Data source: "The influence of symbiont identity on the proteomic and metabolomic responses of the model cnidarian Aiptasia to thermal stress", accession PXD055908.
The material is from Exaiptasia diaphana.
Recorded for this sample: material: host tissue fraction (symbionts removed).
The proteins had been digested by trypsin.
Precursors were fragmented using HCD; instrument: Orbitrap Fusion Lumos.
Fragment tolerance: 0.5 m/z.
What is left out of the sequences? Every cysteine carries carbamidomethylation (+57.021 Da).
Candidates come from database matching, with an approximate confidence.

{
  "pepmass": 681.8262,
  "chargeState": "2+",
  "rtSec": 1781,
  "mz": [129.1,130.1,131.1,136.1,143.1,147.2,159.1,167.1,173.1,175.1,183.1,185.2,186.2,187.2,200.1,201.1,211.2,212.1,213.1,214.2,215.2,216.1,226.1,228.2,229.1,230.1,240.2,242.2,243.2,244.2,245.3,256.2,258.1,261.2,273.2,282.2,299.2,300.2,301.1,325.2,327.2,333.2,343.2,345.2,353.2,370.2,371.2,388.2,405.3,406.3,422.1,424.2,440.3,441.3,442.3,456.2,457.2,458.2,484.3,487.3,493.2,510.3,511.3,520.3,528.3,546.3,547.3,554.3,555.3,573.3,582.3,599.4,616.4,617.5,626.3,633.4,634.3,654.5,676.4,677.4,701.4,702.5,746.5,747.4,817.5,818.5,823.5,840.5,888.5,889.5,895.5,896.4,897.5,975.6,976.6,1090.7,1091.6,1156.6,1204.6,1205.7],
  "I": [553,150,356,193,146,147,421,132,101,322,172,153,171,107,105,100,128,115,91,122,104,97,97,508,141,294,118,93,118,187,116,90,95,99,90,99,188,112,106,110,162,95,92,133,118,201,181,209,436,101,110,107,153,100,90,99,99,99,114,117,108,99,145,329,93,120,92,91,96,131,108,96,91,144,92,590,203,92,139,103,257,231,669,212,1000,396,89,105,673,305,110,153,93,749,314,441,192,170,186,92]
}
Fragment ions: 175.1: y1; 405.3: y3; 520.3: y4; 633.4: y5; 746.5: y6; 817.5: y7; 888.5: y8; 975.6: y9; 1090.7: y10; 1204.6: y11; 159.1: b2; 273.2: b3; 388.2: b4; 546.3: b6; 616.4: y5-NH3; 256.2: b3-NH3; 370.2: b4-H2O; 457.2: b5-H2O; 458.2: b5-NH3; 528.3: b6-H2O; 131.1: a2; 406.3: y3 13C; 634.3: y5 13C; 747.4: y6 13C; 818.5: y7 13C; 889.5: y8 13C; 976.6: y9 13C; 1091.6: y10 13C; 1205.7: y11 13C
Possible identities:
#1 SANDSAALLDTER: 99%
Modified residues: none | Formula: C54H91N17O24 | Precursor error: -3.3 ppm | Protein match: Uncharacterized protein (A0A913WWE5) | Measured neutral mass: 1361.638 Da | Specificity: one end was not made by the enzyme